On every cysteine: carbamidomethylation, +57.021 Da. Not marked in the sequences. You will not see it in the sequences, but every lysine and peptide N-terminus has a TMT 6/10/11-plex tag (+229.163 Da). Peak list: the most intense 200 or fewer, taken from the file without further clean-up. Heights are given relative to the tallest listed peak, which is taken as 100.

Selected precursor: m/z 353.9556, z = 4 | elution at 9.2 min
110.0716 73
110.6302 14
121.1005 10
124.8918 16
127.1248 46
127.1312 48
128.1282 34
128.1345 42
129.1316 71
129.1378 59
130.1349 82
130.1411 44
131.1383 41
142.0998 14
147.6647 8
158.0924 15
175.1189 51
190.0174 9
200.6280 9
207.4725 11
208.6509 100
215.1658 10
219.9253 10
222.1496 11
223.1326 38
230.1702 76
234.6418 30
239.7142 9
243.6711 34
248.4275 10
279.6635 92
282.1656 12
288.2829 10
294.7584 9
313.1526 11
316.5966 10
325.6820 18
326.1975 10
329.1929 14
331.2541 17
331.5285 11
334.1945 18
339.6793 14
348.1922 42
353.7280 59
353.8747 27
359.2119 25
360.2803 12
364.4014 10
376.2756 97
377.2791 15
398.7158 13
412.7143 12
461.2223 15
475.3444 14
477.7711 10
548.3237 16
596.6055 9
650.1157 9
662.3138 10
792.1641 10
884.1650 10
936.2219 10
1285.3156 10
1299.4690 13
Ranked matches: {"GRDHENVK": "near certain"}
Modifications: only the fixed ones | Calculated mass: 1411.7938 Da | Mass error: -0.3 ppm | Intensity explained: 54% | Bonds covered: 6 of 7 | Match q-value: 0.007 | From protein: Peptidyl-prolyl cis-trans isomerase G (PPIG, Q13427) | Protein positions: 491-498 | Organism: Homo sapiens
Fragment assignments:
376.2756 y1
475.3444 y2
222.1496 b2²⁺
279.6635 b3²⁺
348.1922 b4²⁺
412.7143 b5²⁺
339.6793 b4-NH3²⁺
461.2223 b6-NH3²⁺
110.0716 imm H
230.1702 intact tag
127.1248 reporter
127.1312 reporter
128.1282 reporter
128.1345 reporter
129.1316 reporter
129.1378 reporter
130.1349 reporter
130.1411 reporter
131.1383 reporter
377.2791 y1 iso1

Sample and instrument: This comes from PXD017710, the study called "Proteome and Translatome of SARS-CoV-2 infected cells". Material from Homo sapiens was analysed. Recorded for this sample: run type: fraction series; material: cells; fraction: 3. The digestion used trypsin. MS/MS on Q Exactive HF, fragmentation by HCD.